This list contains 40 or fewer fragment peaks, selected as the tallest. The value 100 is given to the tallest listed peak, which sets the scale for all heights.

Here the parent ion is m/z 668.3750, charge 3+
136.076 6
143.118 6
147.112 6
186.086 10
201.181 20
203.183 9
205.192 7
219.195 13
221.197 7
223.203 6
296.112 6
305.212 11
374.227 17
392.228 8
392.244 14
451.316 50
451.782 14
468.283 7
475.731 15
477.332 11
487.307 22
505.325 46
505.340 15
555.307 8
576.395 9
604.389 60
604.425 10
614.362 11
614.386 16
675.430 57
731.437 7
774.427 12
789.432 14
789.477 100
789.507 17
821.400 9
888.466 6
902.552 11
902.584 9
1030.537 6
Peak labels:
ion	m/z
y1	451.316
y2	614.386
y3	774.427
y4	888.466
y6	1030.537
b1	392.244
b2	505.325
b3	604.389
b4	675.430
b5	789.477
b6	902.552
a2	477.332
a3	576.395
internal AN	186.086
imm(Y)	136.076
tag ion	305.212
Candidates:
1. [iTRAQ8plex]-SLVANLAAANC[Carbamidomethyl]YK[iTRAQ8plex] (99%)
Modified residues: an iTRAQ 8-plex tag on the N-terminus, carbamidomethylation on C11 and an iTRAQ 8-plex tag on K13
Formula: C74[13C]14H147N23[15N]2O25S
Monoisotopic mass: 2002.1131 Da
Share of listed intensity explained: 62%
Bonds covered: 11 of 12
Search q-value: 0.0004
Organism: Felis catus
Order not fixed by the main ion series: none

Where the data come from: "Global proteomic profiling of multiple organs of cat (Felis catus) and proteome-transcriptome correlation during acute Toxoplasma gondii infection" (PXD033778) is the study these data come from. Taxon: Felis catus. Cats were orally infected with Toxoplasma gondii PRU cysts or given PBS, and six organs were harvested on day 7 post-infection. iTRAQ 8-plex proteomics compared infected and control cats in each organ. Conditions of this sample: time: 7 days post-infection. Proteins were subjected to digestion with trypsin. The instrument was TripleTOF 5600.